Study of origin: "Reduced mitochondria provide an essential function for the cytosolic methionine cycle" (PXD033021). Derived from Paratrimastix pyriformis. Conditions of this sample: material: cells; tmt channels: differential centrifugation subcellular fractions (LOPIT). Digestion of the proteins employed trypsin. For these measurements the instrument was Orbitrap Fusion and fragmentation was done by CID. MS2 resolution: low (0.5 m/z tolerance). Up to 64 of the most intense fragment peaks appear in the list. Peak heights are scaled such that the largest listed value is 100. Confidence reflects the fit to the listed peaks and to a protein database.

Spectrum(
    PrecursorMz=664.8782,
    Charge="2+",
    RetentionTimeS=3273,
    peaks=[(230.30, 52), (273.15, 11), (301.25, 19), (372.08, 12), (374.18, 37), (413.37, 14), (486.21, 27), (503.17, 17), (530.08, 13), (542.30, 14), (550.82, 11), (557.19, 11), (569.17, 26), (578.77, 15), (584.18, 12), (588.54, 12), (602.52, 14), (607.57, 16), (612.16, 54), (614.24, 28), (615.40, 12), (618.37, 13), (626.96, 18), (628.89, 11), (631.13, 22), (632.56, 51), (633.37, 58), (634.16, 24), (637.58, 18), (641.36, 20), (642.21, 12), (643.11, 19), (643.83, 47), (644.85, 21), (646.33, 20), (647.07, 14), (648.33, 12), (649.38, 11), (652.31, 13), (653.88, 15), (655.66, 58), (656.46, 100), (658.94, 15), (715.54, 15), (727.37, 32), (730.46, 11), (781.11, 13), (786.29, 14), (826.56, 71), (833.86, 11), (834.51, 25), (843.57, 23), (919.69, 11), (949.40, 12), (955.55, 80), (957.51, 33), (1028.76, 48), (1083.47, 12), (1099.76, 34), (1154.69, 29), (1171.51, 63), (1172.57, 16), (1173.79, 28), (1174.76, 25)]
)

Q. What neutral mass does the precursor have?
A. 1327.742 Da, calculated as (m/z − 1.00728) × 2.

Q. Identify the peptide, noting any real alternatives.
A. (tmt)-AANGALVEQAR - secure, 99%

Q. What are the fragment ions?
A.
955.55 b8
826.56 b7
655.66 parent-18^2
1028.76 y10
374.18 y3
957.51 y9
727.37 b6
1154.69 b10
614.24 b5
486.21 b3
843.57 y8
301.25 b1
503.17 y4
715.54 y6
786.29 y7
602.52 y5
372.08 b2
1083.47 b9
615.40 b5 isotope
273.15 a1